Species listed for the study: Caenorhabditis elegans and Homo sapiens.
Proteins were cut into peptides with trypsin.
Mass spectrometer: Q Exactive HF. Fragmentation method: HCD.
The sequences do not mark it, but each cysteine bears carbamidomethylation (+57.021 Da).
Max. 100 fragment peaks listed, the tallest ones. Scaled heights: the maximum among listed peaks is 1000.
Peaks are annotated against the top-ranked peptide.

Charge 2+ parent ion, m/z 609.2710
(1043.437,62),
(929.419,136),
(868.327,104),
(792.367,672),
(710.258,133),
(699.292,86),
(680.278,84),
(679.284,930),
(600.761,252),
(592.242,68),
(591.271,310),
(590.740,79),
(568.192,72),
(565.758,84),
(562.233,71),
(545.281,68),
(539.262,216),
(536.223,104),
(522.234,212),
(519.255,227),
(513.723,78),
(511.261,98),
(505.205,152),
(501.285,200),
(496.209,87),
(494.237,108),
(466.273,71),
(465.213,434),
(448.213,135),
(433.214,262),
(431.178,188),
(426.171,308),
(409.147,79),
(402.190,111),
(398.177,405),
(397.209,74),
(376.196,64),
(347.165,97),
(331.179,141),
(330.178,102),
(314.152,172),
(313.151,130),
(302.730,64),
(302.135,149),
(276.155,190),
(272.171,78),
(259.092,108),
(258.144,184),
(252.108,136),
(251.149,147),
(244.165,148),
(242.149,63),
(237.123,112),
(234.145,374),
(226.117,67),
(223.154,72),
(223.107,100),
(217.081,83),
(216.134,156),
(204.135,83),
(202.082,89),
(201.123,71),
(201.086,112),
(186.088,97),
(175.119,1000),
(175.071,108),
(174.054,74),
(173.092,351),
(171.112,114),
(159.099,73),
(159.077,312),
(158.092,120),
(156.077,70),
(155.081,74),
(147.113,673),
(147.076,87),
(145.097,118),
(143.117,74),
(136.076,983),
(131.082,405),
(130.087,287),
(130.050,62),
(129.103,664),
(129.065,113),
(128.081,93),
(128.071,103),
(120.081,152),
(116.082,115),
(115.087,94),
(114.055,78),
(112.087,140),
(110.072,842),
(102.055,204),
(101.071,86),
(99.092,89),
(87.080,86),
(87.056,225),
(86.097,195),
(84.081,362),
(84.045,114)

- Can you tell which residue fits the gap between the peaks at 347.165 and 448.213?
  Difference 101.048, in line with threonine (T) (residue mass 101.048).

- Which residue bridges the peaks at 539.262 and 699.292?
  Delta = 160.030; match: cysteine (C) with carbamidomethylation (residue mass 160.031).

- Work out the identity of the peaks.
  175.119: y1; 347.165: y3; 448.213: y4; 519.255: y5; 679.284: y6; 792.367: y7; 929.419: y8; 465.213: y8^2; 522.234: y9^2; 565.758: y10^2; 175.071: b2; 426.171: b4; 539.262: b5; 699.292: b6; 1043.437: b10; 158.092: y1-NH3; 513.723: y9-NH3^2; 409.147: b4-NH3; 147.076: a2; 398.177: a4; 511.261: a5; 600.761: parent-NH3^2; 86.097: imm. L/I; 87.056: imm. N; 110.072: imm. H; 112.087: imm. R-NH3

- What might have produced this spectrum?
  1. SSNHLCATGDR: 0.99

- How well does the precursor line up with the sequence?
  Compared with the calculated m/z (609.2700), the error amounts to +1.6 ppm.